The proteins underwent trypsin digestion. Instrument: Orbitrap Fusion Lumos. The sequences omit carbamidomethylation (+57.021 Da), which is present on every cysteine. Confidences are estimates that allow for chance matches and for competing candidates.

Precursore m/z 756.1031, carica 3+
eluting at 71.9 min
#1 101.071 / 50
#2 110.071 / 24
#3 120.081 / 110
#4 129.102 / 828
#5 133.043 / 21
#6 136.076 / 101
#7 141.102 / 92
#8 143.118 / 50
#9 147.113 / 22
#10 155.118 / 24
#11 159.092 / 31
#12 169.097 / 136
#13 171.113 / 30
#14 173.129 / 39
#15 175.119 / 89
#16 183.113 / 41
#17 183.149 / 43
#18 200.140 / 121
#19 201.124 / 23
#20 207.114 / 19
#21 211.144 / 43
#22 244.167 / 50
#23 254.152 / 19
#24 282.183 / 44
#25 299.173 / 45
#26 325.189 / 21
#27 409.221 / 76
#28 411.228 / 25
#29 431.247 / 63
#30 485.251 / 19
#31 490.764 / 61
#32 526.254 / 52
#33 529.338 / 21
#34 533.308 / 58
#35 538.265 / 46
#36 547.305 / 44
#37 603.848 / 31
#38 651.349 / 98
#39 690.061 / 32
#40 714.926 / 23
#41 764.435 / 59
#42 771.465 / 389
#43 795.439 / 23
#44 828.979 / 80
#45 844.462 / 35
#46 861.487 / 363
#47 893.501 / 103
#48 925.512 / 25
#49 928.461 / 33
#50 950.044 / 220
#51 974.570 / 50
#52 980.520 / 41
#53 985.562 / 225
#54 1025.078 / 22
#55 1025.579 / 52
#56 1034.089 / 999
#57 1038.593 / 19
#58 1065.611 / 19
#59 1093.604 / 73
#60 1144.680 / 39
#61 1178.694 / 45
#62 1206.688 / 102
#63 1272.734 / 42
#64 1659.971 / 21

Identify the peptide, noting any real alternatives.
AKPALEDLRQGLLPLLESFR [99%]

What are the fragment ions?
imm(Q) 101.071 | imm(F) 120.081 | PA-28 internal 141.102 | GL-28 internal 143.118 | PA internal 169.097 | GL internal 171.113 | y1 175.119 | b2-17 183.113 | LP-28 internal 183.149 | b2 200.140 | LP internal 211.144 | PAL internal 282.183 | QGL internal 299.173 | y3 409.221 | b8-17^2+ 411.228 | y7^2+ 431.247 | PALED internal 526.254 | y4 538.265 | y5 651.349 | y12^2+ 714.926 | y6 764.435 | y13^2+ 771.465 | y14^2+ 828.979 | y7-17 844.462 | y7 861.487 | y15^2+ 893.501 | y16^2+ 950.044 | y8 974.570 | y17^2+ 985.562 | y18-18^2+ 1025.078 | y18-17^2+ 1025.579 | y18^2+ 1034.089 | y10 1144.680 | y11 1272.734